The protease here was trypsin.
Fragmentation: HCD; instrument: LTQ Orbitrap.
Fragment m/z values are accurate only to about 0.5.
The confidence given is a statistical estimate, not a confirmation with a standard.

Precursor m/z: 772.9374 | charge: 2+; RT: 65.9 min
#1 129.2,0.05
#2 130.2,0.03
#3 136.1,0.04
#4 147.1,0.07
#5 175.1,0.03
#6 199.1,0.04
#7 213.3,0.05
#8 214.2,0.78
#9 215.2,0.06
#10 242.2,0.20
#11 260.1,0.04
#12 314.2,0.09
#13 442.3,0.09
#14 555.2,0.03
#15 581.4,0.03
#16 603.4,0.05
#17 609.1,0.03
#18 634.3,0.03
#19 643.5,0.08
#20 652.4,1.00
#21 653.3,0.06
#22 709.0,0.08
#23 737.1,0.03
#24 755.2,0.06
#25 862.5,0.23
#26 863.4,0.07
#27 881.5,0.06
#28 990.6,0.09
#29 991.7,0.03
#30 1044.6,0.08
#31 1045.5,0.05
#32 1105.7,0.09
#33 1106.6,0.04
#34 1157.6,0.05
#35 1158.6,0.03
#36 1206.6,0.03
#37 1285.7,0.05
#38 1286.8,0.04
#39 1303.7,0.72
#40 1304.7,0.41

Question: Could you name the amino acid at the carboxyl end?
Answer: Lysine (K).

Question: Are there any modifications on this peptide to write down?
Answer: Yes, the peptide has carbamidomethylation on the N-terminus.

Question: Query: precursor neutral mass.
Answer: With 1.00728 as the proton mass, (m/z − 1.00728) × 2 = 1543.860 Da.

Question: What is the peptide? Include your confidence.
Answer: {"[+57.0215]-ALPTDKPLASAYLK": "highly likely, 85%", "other": "less likely, 15%"}

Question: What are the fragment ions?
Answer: Y immonium 136.1, y1 147.1, a2 214.2, b2 242.2, y2 260.1, b5 555.2, y5 581.4, b12++ or y12-H2O++ 643.5, y6 652.4, y6 13C 653.3, y13++ 709.0, y8 862.5, y8 13C 863.4, y9 990.6, y9 13C 991.7, y10 1105.7, y10 13C 1106.6, y11 1206.6, y12 1303.7, y12 13C 1304.7

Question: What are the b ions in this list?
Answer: b2 and b5.

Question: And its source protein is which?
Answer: Vitellogenin 1 (vtg1, Q1LWN2), residues 719 to 732; number of other genes with the same peptide: 1.